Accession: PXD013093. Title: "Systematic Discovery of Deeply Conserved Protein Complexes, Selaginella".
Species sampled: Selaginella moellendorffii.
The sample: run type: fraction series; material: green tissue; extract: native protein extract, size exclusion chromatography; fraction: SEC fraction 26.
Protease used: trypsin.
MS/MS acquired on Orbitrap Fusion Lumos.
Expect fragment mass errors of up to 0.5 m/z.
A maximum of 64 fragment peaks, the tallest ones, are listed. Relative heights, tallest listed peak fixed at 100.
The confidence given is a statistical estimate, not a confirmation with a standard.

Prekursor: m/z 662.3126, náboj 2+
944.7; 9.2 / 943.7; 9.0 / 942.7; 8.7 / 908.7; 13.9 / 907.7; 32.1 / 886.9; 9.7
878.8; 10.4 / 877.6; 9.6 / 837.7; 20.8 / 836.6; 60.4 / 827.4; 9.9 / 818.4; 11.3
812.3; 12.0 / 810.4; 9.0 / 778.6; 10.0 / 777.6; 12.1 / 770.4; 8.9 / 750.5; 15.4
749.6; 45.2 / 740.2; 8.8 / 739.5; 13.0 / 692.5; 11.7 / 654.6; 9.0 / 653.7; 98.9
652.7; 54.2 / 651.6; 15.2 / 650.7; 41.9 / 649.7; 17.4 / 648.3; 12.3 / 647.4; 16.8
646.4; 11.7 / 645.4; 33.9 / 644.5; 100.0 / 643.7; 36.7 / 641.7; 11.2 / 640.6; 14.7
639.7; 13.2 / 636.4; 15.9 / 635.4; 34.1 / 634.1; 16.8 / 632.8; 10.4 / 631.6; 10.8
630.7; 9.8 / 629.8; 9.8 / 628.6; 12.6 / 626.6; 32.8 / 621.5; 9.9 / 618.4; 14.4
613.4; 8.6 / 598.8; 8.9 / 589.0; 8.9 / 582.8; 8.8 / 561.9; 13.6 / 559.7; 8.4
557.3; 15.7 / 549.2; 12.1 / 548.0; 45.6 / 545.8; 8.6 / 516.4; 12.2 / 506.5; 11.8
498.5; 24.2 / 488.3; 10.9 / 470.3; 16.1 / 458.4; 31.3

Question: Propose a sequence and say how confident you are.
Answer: ETGEASGGEFLAR
Certainty: 99%

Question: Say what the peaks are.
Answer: {"470.3": "b5-H2O", "488.3": "b5", "506.5": "y4", "557.3": "b6-H2O", "635.4": "y5", "636.4": "y5 M+1", "653.7": "precursor-H2O^2", "692.5": "y6", "749.6": "y7", "750.5": "y7 M+1", "818.4": "b9", "836.6": "y8", "837.7": "y8 M+1", "907.7": "y9", "908.7": "y9 M+1"}

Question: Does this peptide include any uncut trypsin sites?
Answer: The peptide contains none.

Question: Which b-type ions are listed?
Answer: b5 and b9.